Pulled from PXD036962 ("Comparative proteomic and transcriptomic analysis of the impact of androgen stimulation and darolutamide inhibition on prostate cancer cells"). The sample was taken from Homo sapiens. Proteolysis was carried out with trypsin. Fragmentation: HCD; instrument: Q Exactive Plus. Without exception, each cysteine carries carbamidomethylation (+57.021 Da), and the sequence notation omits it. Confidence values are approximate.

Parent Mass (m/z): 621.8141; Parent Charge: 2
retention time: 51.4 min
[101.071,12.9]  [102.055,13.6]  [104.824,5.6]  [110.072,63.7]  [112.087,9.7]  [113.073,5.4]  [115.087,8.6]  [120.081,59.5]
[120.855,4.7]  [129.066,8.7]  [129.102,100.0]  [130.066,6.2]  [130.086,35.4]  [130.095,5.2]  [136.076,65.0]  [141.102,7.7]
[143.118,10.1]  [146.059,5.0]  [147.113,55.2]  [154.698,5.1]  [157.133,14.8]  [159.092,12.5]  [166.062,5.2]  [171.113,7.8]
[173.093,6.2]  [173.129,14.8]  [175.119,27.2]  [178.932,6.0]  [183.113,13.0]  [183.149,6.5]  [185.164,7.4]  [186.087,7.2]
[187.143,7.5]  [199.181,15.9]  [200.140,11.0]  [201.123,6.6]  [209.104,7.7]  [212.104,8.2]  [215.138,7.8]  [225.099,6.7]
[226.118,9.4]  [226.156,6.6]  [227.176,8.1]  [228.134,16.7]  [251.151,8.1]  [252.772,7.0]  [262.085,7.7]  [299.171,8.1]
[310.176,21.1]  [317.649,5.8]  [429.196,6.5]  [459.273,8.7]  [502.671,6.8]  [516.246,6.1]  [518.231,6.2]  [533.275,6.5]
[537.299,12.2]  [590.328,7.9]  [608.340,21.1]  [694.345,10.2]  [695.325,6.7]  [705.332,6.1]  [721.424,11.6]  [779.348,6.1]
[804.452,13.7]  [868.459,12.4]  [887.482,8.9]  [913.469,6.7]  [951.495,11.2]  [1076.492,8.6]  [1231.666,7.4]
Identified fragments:
y1: 147.11
y2: 310.18
y4: 537.30
y5: 608.34
y6: 721.42
y7: 868.46
b2: 228.13
y1-H2O: 129.10
y1-NH3: 130.09
y8-CH4SO: 951.50
a2: 200.14
internal LAN: 299.17
immonium Y: 136.08
Putative IDs:
1. INM(ox)M(ox)LANLYK - confident, 99%
Precursor mass error: -0.9 ppm; Cleavages seen: 7 of 9; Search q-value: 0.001; Taxon: Homo sapiens; Order not fixed by the main ion series: I1-N2, N7-L8